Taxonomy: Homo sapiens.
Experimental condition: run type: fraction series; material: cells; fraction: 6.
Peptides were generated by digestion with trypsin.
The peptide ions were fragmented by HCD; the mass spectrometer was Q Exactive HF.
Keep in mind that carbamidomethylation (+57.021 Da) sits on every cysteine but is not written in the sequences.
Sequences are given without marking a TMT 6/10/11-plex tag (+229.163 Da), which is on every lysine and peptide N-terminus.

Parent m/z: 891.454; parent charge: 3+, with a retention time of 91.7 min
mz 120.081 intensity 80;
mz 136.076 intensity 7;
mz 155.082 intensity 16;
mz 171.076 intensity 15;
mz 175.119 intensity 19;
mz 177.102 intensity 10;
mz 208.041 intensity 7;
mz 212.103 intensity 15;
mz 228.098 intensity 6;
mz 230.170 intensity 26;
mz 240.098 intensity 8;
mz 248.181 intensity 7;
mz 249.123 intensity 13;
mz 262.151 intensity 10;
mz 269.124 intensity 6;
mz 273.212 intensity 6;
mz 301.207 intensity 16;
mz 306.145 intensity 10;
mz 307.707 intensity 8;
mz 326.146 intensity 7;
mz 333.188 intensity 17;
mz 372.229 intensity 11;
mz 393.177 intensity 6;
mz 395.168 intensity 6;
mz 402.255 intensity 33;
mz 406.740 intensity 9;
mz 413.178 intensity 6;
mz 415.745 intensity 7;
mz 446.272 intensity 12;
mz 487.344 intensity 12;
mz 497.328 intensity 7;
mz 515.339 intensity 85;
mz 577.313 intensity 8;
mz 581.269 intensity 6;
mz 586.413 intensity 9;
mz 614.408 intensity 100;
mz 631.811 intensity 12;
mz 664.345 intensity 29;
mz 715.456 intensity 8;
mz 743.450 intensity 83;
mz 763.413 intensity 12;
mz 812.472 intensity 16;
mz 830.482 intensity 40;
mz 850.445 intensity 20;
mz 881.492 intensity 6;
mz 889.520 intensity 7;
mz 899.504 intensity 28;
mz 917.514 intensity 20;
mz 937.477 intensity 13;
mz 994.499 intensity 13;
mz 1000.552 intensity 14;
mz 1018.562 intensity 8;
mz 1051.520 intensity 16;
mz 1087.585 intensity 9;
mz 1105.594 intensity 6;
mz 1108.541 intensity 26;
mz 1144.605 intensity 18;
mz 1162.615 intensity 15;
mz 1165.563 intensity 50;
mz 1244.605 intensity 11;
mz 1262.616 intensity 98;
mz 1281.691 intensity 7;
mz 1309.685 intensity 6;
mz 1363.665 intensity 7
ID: ATLVESSTSGFTPGGGGSSVSMIASR, 0.99
Monoisotopic mass: 2671.3326 Da
Matched intensity: 91%
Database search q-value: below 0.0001
From protein: Nuclear autoantigenic sperm protein (NASP, P49321)
Protein positions: 672-697
Species: Homo sapiens
Peak annotations: 175.119: y1 +R; 262.151: y2 +S; 333.188: y3 +A; 446.272: y4 +I; 577.313: y5 +M; 664.345: y6 +S; 763.413: y7 +V; 850.445: y8 +S; 937.477: y9 +S; 994.499: y10 +G; 1051.520: y11 +G; 1108.541: y12 +G; 1165.563: y13 +G; 1262.616: y14 +P; 631.811: y14++; 1363.665: y15 +T; 301.207: b1 +A; 402.255: b2 +T; 515.339: b3 +L; 614.408: b4 +V; 743.450: b5 +E; 830.482: b6 +S; 917.514: b7 +S; 1018.562: b8 +T; 1105.594: b9 +S; 1162.615: b10 +G; 1309.685: b11 +F; 1244.605: y14-H2O; 497.328: b3-H2O; 812.472: b6-H2O; 899.504: b7-H2O; 1000.552: b8-H2O; 1087.585: b9-H2O; 1144.605: b10-H2O; 273.212: a1; 487.344: a3; 586.413: a4; 715.456: a5; 889.520: a7; 1281.691: a11; 155.082: internal PG; 212.103: internal PGG; 249.123: internal FT; 269.124: internal PGGG; 306.145: internal GFT; 326.146: internal PGGGG; 393.177: internal TSGF; 413.178: internal PGGGGS; 120.081: imm(F); 230.170: whole tag